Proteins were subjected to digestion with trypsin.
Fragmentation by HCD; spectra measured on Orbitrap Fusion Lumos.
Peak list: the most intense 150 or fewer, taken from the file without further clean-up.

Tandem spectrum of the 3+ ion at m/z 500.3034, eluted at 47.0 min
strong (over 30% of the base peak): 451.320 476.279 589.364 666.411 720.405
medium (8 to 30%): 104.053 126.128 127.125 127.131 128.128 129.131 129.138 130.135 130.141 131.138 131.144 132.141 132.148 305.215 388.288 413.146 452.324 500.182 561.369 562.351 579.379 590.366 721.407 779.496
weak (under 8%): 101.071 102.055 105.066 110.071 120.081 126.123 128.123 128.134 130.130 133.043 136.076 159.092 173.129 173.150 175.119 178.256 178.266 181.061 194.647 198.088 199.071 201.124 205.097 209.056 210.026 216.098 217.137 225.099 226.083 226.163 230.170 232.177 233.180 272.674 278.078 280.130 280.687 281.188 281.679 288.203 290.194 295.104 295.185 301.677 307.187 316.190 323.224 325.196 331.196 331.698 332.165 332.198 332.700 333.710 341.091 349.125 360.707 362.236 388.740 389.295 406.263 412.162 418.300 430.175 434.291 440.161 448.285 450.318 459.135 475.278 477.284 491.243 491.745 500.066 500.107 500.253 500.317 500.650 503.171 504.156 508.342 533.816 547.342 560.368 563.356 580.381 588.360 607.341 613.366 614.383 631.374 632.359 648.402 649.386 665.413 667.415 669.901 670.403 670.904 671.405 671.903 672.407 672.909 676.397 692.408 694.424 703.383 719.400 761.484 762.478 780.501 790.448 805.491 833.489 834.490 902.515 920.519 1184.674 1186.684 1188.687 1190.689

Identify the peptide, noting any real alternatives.
(+304.21)-GNIMLSQK(+304.21)
Probability: 0.99
Other candidates: nothing close

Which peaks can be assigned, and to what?
451.32	y1+
226.16	y1++
579.38	y2+
290.19	y2++
666.41	y3+
333.71	y3++
779.50	y4+
362.24	b1+
476.28	b2+
589.36	b3+
720.41	b4+
833.49	b5+
920.52	b6+
434.29	y1-NH3+
562.35	y2-NH3+
281.68	y2-NH3++
648.40	y3-H2O+
649.39	y3-NH3+
325.20	y3-NH3++
761.48	y4-H2O+
703.38	b4-NH3+
902.52	b6-H2O+
448.29	a2+
561.37	a3+
692.41	a4+
805.49	a5+
173.13	int LS-CO
198.09	int SQ-H2O
201.12	int LS
216.10	int SQ
332.17	int MLS
101.07	immonium Q
104.05	immonium M
305.22	cleaved tag
126.12	tag reporter
126.13	tag reporter
127.13	tag reporter
127.13	tag reporter
128.12	tag reporter
128.13	tag reporter
128.13	tag reporter
129.13	tag reporter
129.14	tag reporter
130.13	tag reporter
130.14	tag reporter
130.14	tag reporter
131.14	tag reporter
131.14	tag reporter
132.14	tag reporter
132.15	tag reporter
452.32	y1+ M+1
477.28	b2+ M+1
563.36	y2-NH3+ M+1
580.38	y2+ M+1
590.37	b3+ M+1
667.42	y3+ M+1
721.41	b4+ M+1
780.50	y4+ M+1
834.49	b5+ M+1

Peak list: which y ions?
y1, y2, y3 and y4.

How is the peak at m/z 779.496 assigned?
m/z 779.496 is y4+: the last 4 residues (LSQK), charge 1+.